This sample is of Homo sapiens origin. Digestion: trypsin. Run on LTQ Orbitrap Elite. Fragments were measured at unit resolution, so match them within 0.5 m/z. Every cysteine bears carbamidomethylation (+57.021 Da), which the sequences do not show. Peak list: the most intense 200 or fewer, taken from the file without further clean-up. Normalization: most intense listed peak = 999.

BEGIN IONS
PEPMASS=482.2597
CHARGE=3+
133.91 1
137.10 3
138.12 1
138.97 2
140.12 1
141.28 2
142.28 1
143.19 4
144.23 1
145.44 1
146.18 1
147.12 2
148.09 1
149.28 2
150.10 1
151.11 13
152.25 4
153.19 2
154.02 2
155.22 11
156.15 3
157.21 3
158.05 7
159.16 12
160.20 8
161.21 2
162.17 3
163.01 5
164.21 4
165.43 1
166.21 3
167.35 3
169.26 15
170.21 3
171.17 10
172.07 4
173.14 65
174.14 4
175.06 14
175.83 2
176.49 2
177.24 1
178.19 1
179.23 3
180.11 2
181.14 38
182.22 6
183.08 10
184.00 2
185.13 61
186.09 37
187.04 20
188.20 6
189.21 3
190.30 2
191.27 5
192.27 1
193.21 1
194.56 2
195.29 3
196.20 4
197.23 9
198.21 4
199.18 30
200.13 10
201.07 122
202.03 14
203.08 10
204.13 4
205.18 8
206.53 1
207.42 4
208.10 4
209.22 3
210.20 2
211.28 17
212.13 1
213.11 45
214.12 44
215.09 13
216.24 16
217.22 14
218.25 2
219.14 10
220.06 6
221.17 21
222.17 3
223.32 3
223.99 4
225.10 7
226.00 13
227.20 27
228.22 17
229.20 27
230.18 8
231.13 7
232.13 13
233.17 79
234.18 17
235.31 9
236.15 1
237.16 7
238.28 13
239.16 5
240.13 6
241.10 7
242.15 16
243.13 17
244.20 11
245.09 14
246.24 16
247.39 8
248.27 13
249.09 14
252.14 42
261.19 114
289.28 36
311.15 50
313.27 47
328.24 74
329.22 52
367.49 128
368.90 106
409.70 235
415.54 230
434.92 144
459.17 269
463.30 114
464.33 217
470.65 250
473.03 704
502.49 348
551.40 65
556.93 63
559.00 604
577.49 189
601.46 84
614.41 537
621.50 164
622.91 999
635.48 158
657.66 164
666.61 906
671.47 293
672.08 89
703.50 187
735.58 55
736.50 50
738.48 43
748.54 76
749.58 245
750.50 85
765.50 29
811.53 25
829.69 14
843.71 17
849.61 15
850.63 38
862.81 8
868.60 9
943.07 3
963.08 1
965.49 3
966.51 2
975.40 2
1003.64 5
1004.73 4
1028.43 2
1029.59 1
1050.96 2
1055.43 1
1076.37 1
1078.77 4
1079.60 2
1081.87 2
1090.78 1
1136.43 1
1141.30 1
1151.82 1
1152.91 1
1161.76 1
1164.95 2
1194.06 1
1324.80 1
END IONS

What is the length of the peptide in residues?
Its length is 12 residues.

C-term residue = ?
Arginine, i.e. R.

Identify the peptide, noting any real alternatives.
LSQLSSHDPLWR[Label:13C(6)] - very strong

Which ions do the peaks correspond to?
a_2 = 173.14 | y_1 = 181.14 | b_2 = 201.07 | y_4^2 = 289.28 | b_3-H2O = 311.15 | y_2 = 367.49 | y_6^2 = 415.54 | b_8^2 = 434.92 | y_7^2 = 459.17 | y_3-NH3 = 463.30 | y_8^2 = 502.49 | y_9^2 = 559.00 | y_4 = 577.49 | y_10^2 = 622.91 | y_11-H2O^2 = 657.66 | y_11^2 = 666.61 | b_7-H2O = 735.58 | y_6-H2O = 811.53 | b_8-H2O = 850.63

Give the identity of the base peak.
m/z 622.91: y_10^2, the last 10 residues (QLSSHDPLWR), charge 2+.